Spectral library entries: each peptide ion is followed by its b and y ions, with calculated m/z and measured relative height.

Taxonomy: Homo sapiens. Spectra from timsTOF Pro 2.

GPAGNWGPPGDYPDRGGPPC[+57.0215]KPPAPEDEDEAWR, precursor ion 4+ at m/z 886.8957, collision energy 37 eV
397.183/123 b_5,
561.278/399 y_4,
573.739/191 y_9^2,
583.262/314 b_6,
640.284/999 b_7,
657.784/292 y_11^2,
676.305/348 y_5,
706.310/876 y_12^2,
797.855/253 b_16^2,
805.348/275 y_6,
891.411/51 b_10,
1003.434/331 b_20^2,
1006.438/303 b_11,
1067.482/354 b_21^2,
1146.470/62 y_9,
1169.501/230 b_12,
1314.560/107 y_11,
1411.612/292 y_12,
1453.146/180 y_26^2

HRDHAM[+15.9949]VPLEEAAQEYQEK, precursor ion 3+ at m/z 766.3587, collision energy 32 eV
294.167/234 b_2,
382.666/453 b_6^2,
404.214/395 y_3,
409.194/297 b_3,
432.201/479 b_7^2,
448.211/541 y_7^2,
480.727/333 b_8^2,
537.269/999 b_9^2,
546.253/437 b_4,
548.251/130 y_9^2,
567.277/401 y_4,
601.790/770 b_10^2,
612.773/432 y_10^2,
617.290/728 b_5,
666.312/562 b_11^2,
696.320/468 y_5,
701.830/427 b_12^2,
717.841/541 y_12^2,
737.349/510 b_13^2,
764.326/250 b_6,
767.375/525 y_13^2,
801.378/291 b_14^2,
824.378/239 y_6,
863.394/874 b_7,
865.899/349 b_15^2,
895.416/354 y_7,
944.941/525 y_16^2,
947.431/239 b_16^2,
966.453/213 y_8,
1011.460/500 b_17^2,
1073.531/203 b_9,
1075.982/395 b_18^2,
1095.495/234 y_9,
1224.538/427 y_10,
1337.622/187 y_11,
1434.675/359 y_12,
1533.743/47 y_13

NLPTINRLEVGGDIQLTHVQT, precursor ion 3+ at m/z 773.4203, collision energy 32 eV
228.134/264 b_2,
347.193/32 y_3,
413.725/410 y_7^2,
470.267/303 y_8^2,
484.251/264 y_4,
526.298/196 b_9^2,
539.319/78 b_5,
556.291/185 y_10^2,
575.833/524 b_10^2,
585.299/178 y_5,
634.336/285 y_12^2,
690.367/243 b_13^2,
698.383/678 y_6,
746.910/289 b_14^2,
826.442/518 y_7,
867.481/150 b_16^2,
890.471/410 y_16^2,
918.005/307 b_17^2,
922.547/185 b_8,
939.526/203 y_8,
947.013/193 y_17^2,
986.534/432 b_18^2,
997.537/221 y_18^2,
1036.068/96 b_19^2,
1046.063/999 y_19^2,
1051.589/253 b_9,
1111.574/132 y_10,
1150.658/150 b_10,
1168.596/203 y_11,
1267.664/32 y_12

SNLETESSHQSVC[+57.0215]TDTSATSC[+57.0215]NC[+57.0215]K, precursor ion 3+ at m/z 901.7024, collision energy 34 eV
444.209/850 b_4,
668.249/815 y_5,
674.299/712 b_6,
702.763/804 y_12^2,
769.297/574 y_6,
840.334/528 y_7,
859.843/861 y_15^2,
888.871/689 b_16^2,
927.366/781 y_8,
985.422/310 b_9,
1018.429/586 b_19^2,
1028.414/425 y_9,
1143.441/609 y_10,
1194.970/999 y_21^2,
1299.581/723 b_12

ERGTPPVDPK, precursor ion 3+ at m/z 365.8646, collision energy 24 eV
244.166/391 y_2,
271.140/339 b_5^2,
286.151/265 b_2,
343.172/317 b_3,
359.193/192 y_3,
444.220/999 b_4,
458.261/273 y_4,
555.314/641 y_5,
652.366/203 y_6

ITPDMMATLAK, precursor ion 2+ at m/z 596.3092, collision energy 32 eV
218.150/999 y_2,
432.282/647 y_4,
503.319/571 y_5,
634.359/428 y_6,
689.300/514 b_6,
765.400/866 y_7,
861.384/999 b_8,
880.427/780 y_8,
974.469/86 b_9,
977.479/533 y_9,
1078.527/219 y_10

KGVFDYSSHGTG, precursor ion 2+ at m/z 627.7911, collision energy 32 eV
371.167/504 y_4,
432.261/88 b_4,
458.199/583 y_5,
545.231/513 y_6,
547.287/999 b_5,
708.295/999 y_7,
710.351/186 b_6,
797.383/583 b_7,
823.322/469 y_8,
884.415/477 b_8,
970.390/424 y_9,
1021.474/725 b_9,
1078.495/380 b_10,
1126.480/548 y_11

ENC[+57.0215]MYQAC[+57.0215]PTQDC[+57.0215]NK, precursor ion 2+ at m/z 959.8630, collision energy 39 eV
244.093/279 b_2,
404.123/468 b_3,
421.186/284 y_3,
535.164/294 b_4,
536.213/321 y_4,
664.272/342 y_5,
698.227/300 b_5,
765.320/368 y_6,
826.286/284 b_6,
862.372/999 y_7,
897.323/137 b_7,
1022.403/415 y_8,
1057.354/337 b_8,
1093.440/100 y_9,
1221.499/184 y_10,
1255.454/279 b_10,
1384.562/68 y_11

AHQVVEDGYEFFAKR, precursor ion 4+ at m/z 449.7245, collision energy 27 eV
209.103/26 b_2,
303.214/170 y_2,
337.162/999 b_3,
374.251/261 y_3,
399.219/285 y_6^2,
436.230/277 b_4,
480.751/387 y_7^2,
509.261/167 y_8^2,
521.319/212 y_4,
535.299/175 b_5,
631.296/290 y_10^2,
664.341/102 b_6,
668.388/502 y_5,
797.430/711 y_6,
960.494/94 y_7,
1017.515/144 y_8,
1132.542/102 y_9